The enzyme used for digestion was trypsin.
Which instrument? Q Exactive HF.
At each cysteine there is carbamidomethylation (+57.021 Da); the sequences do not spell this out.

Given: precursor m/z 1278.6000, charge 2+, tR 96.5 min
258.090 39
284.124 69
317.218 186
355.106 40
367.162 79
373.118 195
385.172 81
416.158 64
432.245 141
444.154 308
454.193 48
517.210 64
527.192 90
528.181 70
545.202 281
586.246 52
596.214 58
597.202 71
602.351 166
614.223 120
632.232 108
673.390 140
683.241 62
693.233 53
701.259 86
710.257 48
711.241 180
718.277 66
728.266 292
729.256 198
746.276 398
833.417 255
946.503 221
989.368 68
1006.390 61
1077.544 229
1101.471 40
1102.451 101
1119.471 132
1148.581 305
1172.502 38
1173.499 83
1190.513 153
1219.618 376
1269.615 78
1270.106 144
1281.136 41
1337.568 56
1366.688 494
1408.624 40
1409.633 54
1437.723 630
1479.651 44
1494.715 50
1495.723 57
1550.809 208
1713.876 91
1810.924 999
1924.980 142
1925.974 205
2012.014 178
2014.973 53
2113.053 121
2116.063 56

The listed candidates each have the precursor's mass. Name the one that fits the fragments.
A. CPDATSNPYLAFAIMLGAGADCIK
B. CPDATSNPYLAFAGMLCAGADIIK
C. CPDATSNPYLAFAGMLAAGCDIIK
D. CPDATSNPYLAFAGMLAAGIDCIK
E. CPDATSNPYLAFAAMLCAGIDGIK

E fits best. Match counts for b and y ions: 21 for A, 21 for B, 21 for C, 21 for D and 29 for E.

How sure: 99%
Explained peaks: y17 at 1810.924 | y14 at 1437.723 | y13 at 1366.688 | b7 at 746.276 | y12 at 1219.618 | b4 at 444.154 | y11 at 1148.581 | b7-H2O at 728.266 | b5 at 545.202 | y8 at 833.417 | y10 at 1077.544 | y9 at 946.503 | y15 at 1550.809 | y18 isotope at 1925.974 | b7-NH3 at 729.256 | b3 at 373.118 | y3 at 317.218 | y19 at 2012.014 | y6 at 602.351 | b11 at 1190.513 | y18 at 1924.980 | y4 at 432.245 | y7 at 673.390 | b10 at 1119.471 | y20 at 2113.053 | b6-H2O at 614.223 | b6 at 632.232 | b10-NH3 at 1102.451 | y16 at 1713.876 | b5-H2O at 527.192 | b11-NH3 at 1173.499 | int. PDAT at 385.172 | int. PDA at 284.124 | b9-NH3 at 989.368 | a5 at 517.210 | a4 at 416.158 | b9 at 1006.390 | b12 at 1337.568 | b13 isotope at 1409.633 | int. PDATSN at 586.246 | b14 at 1479.651 | b13 at 1408.624 | b10-H2O at 1101.471 | b3-H2O at 355.106 | b2 at 258.090 | b11-H2O at 1172.502